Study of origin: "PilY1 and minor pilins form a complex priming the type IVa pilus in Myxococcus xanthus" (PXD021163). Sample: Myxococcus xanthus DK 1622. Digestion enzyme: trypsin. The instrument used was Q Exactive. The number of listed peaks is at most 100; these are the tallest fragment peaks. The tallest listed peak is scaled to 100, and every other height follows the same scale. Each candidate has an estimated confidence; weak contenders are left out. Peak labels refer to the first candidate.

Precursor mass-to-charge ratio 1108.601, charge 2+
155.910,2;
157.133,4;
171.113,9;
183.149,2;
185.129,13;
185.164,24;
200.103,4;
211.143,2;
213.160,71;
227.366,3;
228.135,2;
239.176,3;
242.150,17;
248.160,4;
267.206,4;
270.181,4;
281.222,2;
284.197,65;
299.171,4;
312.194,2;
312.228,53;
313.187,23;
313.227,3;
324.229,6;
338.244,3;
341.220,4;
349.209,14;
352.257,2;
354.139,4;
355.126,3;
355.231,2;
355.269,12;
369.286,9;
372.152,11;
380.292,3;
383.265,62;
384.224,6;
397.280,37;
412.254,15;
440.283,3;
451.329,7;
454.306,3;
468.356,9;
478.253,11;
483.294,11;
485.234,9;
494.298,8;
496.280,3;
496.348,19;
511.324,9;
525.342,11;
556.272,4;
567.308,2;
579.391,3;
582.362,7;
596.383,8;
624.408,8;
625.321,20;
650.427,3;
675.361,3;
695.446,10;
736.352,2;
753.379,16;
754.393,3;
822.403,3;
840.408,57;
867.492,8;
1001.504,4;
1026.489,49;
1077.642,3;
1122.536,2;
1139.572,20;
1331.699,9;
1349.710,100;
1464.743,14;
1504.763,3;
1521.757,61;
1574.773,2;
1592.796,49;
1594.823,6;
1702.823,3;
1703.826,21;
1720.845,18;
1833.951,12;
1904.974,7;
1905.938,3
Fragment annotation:
internal-AL-CO 157.133
internal-VA 171.113
internal-PL-CO 183.149
internal-AL 185.129
a2 185.164
internal-QA 200.103
internal-PL 211.143
b2 213.160
internal-LQ 242.150
y2 248.160
internal-LVA 284.197
b3 312.228
internal-ALQ 313.187
internal-PLL 324.229
y3 349.209
a4 355.269
internal-QAGD 372.152
b4 383.265
internal-ALQA 384.224
internal-LVAL 397.280
internal-VALQ 412.254
a5 468.356
y4 478.253
b5 496.348
b6 624.408
y5 625.321
y11++ 675.361
b7 695.446
y6-NH3 736.352
y6 753.379
y7-H2O 822.403
y7 840.408
b9 867.492
y8 1026.489
y9-NH3 1122.536
y9 1139.572
y11-H2O 1331.699
y11 1349.710
y12 1464.743
y13 1521.757
y14-H2O 1574.773
y14 1592.796
y15-NH3 1703.826
y15 1720.845
y16 1833.951
y17 1904.974
Top candidate: VLVALQAGDPLLWSQFETTK
Confidence in the match: almost certain, 99%
Modified residues: none
Molecular formula: C103H162N24O30
Monoisotopic mass: 2215.1889 Da
Matched intensity: 85%
Bonds covered: 16 of 19
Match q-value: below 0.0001
Protein: Flp pilus assembly protein CpaB (MXAN_4652, Q1D3F5)
Residues the ladder does not order: V1-L2, P10-L11, T19-K20